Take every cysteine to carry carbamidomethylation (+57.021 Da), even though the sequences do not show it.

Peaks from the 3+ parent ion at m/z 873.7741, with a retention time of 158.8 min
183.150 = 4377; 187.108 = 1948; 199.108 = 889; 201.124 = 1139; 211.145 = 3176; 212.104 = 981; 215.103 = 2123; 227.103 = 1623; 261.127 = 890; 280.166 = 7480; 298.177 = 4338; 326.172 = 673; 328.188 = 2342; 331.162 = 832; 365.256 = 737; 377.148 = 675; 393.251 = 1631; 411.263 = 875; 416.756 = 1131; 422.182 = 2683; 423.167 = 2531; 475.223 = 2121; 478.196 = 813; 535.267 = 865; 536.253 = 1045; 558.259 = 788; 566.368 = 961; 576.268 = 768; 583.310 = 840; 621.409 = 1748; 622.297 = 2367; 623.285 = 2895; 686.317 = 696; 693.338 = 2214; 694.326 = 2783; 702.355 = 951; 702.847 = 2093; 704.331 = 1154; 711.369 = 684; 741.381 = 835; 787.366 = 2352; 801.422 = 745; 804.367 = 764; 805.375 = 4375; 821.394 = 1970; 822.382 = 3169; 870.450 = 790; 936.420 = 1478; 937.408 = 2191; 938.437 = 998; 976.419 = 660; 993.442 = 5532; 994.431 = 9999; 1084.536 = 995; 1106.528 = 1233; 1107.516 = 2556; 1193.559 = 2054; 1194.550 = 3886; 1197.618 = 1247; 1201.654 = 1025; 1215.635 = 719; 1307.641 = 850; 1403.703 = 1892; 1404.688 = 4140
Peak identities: 422.182 -> y3 | 535.267 -> y4 | 622.297 -> y5 | 693.338 -> y6 | 822.382 -> y7 | 937.408 -> y8 | 994.431 -> y9 | 1107.516 -> y10 | 1194.550 -> y11 | 702.355 -> b6 | 804.367 -> y7-H2O | 976.419 -> y9-H2O | 201.124 -> a2 | 280.166 -> int. SLP-H2O | 298.177 -> int. SLP | 328.188 -> int. TP[Oxidation]L | 331.162 -> int. TQT | 411.263 -> int. LSLP
Assignment: DILMTQTP[Oxidation]LSLPVSLGDQ[Deamidated]ASISCR (prob. 0.30); alternatively DILMTQTPLSLP[Oxidation]VSLGDQ[Deamidated]ASISCR (prob. 0.30); alternatively DILM[Oxidation]TQTPLSLPVSLGDQ[Deamidated]ASISCR (prob. 0.25)
The site of the modification is ambiguous.

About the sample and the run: Proteins were digested with trypsin. Data were collected with HCD fragmentation on Q Exactive HF.